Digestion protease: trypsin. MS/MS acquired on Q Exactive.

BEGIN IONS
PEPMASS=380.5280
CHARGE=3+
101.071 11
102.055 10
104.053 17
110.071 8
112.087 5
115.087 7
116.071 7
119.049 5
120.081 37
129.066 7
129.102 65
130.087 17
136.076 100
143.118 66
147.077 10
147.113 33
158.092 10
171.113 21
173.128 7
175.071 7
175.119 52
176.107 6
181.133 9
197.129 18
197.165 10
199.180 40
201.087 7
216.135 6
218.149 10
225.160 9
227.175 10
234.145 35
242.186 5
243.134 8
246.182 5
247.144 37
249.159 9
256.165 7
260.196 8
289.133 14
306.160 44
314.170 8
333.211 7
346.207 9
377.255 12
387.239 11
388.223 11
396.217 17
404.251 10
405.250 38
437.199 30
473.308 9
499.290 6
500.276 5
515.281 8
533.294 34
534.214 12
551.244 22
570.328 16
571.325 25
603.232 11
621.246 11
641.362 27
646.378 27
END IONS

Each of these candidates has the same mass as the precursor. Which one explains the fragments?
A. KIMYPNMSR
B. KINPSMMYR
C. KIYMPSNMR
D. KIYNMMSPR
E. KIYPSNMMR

Option E. The b and y ions that match come to 2 for A, 2 for B, 4 for C, 3 for D and 6 for E.

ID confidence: high
Explained peaks:
- imm(M), 104.053
- imm(R-NH3), 112.087
- imm(Y), 136.076
- y1-NH3, 158.092
- y1, 175.119
- b2-NH3, 225.160
- b2, 242.186
- y2-NH3, 289.133
- y2, 306.160
- a3, 377.255
- b3-H2O, 387.239
- b3-NH3, 388.223
- b3, 405.250
- y3, 437.199
- y4-NH3, 534.214
- y4, 551.244
- b5-H2O, 571.325
- y5-NH3, 621.246